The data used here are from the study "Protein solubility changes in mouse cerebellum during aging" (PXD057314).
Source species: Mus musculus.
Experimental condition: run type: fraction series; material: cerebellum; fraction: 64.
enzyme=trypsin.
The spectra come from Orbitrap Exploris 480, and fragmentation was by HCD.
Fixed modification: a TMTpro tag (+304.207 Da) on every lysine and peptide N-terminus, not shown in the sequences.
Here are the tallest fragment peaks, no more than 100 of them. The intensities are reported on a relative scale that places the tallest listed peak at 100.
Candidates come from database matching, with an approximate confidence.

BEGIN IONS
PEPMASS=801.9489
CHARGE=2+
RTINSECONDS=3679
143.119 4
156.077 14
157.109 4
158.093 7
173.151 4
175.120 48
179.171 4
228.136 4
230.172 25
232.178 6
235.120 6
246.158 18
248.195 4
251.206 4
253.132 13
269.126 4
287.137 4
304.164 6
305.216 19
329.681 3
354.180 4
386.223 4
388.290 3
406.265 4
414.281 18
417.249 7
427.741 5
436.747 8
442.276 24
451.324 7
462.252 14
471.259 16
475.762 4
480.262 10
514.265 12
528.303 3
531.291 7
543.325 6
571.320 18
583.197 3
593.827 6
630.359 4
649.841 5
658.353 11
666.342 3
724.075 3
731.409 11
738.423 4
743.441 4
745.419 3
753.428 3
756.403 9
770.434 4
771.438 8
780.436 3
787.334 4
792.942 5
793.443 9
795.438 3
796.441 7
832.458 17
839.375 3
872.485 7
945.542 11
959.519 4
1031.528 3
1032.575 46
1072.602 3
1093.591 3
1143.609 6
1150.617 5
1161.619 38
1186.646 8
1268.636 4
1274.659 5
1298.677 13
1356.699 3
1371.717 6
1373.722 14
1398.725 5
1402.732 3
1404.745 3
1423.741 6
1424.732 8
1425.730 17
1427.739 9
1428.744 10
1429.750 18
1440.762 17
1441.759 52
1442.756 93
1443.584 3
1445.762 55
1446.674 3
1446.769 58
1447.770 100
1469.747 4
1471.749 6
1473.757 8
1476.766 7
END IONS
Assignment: HESLTSLNLER - high
Modifications: only the fixed ones
Elemental formula: C62[13C]7H116N18[15N]2O23
Monoisotopic mass: 1601.8698 Da
Intensity explained: 36%
Cleavages seen: 10 of 10
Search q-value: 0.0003
Source protein: Protein FAM162A (Fam162a, Q9D6U8)
Residues: 130-140
Residues the ladder does not order: none
Fragment annotation: 157.109 y1-H2O | 158.093 y1-NH3 | 175.120 y1 | 287.137 y2-NH3 | 304.164 y2 | 305.216 whole tag | 414.281 a1 | 417.249 y3 | 427.741 b5-H2O++ | 436.747 b5++ | 442.276 b1 | 471.259 b6-H2O++ | 480.262 b6++ | 514.265 y4-NH3 | 531.291 y4 | 543.325 a2 | 571.320 b2 | 593.827 b8++ | 630.359 a3 | 658.353 b3 | 731.409 y6 | 743.441 a4 | 753.428 b4-H2O | 771.438 b4 | 792.942 parent-H2O++ | 793.443 parent-H2O++ M+1 | 832.458 y7 | 872.485 b5 | 945.542 y8 | 959.519 b6 | 1032.575 y9 | 1072.602 b7 | 1143.609 y10-H2O | 1161.619 y10 | 1186.646 b8